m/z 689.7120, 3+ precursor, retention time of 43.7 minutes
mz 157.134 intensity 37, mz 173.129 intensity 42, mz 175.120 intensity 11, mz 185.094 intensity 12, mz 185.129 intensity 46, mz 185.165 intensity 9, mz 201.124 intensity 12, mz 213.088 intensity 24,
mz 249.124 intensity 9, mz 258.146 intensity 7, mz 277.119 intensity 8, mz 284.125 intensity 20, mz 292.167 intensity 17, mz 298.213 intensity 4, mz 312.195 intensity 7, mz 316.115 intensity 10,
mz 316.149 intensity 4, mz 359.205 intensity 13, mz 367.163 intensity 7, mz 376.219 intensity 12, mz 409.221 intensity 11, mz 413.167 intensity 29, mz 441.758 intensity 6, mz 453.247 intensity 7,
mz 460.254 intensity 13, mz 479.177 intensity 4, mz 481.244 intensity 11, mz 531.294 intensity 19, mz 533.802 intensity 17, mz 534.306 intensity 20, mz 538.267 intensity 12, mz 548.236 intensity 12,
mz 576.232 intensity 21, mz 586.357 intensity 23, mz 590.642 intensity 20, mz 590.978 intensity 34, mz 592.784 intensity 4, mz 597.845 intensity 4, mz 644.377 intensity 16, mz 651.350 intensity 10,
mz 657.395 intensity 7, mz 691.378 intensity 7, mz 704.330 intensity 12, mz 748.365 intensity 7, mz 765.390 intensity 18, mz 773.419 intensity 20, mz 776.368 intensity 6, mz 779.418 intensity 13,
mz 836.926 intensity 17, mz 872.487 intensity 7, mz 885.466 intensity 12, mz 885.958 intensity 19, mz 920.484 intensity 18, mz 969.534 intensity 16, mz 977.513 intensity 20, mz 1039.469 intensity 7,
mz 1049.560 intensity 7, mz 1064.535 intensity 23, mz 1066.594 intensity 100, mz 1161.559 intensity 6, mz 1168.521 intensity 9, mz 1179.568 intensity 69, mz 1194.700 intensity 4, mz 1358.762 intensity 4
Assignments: 376.22: y3, 586.36: y5, 657.40: y6, 872.49: y8, 969.53: y9, 1066.59: y10, 533.80: y10(2+), 1194.70: y11, 597.85: y11(2+), 779.42: y14(2+), 836.93: y15(2+), 885.47: y16(2+), 590.64: y16(3+), 185.13: b2, 298.21: b3, 258.15: y2-NH3, 1049.56: y10-NH3, 157.13: a2, 284.13: int PDA, 312.20: int PIT, 316.12: int DAE, 413.17: int PDAE, 479.18: int DAEY, 481.24: int PPTNA, 576.23: int PDAEY, 704.33: int PDAEYK, 534.31: y10(2+)+i, 590.98: y16(3+)+i
Best hit: ALLPDAEYKPPTNAPITQK
Posterior probability: 0.99
PTMs: none
Formula: C94H151N23O29
Error: +4.5 ppm
Share of listed intensity explained: 50%
Bonds covered: 11 of 18
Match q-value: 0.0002
Source protein: Calcium-binding mitochondrial carrier protein (mcfO, Q54RB9)
Protein positions: 712-730
Observed mass: 2066.114 Da
Probable second peptide in the scan: TVDSGFELATPSR/2 at m/z 690.35, with 175.12: y1, 201.12: b2, 316.15: b3, 359.21: y3, 460.25: y4, 531.29: y5, 644.38: y6, 773.42: y7, 920.48: y8, 977.51: y9, 1064.54: y10, 1179.57: y11

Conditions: Origin (species): Dictyostelium discoideum. Protease used: trypsin. Recorded with HCD fragmentation (instrument: Q Exactive).